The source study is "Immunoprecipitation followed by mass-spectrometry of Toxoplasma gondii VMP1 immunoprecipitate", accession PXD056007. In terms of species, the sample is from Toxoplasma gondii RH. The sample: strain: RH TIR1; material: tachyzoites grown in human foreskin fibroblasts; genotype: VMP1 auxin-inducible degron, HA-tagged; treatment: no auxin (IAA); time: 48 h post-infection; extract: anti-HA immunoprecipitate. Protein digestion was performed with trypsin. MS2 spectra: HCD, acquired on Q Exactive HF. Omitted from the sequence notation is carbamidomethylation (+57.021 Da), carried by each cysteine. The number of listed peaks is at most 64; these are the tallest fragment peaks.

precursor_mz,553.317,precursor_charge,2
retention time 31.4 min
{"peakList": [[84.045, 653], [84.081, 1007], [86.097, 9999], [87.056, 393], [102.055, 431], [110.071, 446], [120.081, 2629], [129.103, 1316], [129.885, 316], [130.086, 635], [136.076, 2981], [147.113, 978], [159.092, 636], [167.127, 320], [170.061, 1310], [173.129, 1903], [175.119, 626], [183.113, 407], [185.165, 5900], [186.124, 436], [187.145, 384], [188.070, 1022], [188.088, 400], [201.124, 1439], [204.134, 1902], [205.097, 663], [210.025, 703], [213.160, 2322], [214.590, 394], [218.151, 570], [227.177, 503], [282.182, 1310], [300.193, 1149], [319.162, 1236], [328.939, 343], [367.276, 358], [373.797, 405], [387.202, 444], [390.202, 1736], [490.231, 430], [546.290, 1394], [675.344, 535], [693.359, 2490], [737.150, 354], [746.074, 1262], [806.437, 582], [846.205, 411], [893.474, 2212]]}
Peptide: VLSIFGVADGK
Estimated confidence: 99%
Elemental formula: C51H84N12O15; Calculated monoisotopic mass: 1104.6179 Da; Share of listed intensity explained: 73%; Bonds covered: 8 of 10; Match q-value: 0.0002; Neutral mass: 1104.619 Da; Stretches of unproven order: V1-L2, G6-V7
Explained peaks: {"immonium L/I": 86.097, "a2": 185.165, "immonium F": 120.081, "y7": 693.359, "b2": 213.160, "y9": 893.474, "int LS-CO": 173.129, "y2": 204.134, "y4": 390.202, "int LS": 201.124, "y6": 546.290, "y1-H2O": 129.103, "b3-H2O": 282.182, "y3": 319.162, "b3": 300.193, "immonium K-NH3": 84.081, "y1": 147.113, "int FG": 205.097, "y1-NH3": 130.086, "y8": 806.437, "y7-H2O": 675.344, "y2-H2O": 186.124, "int LS-H2O": 183.113}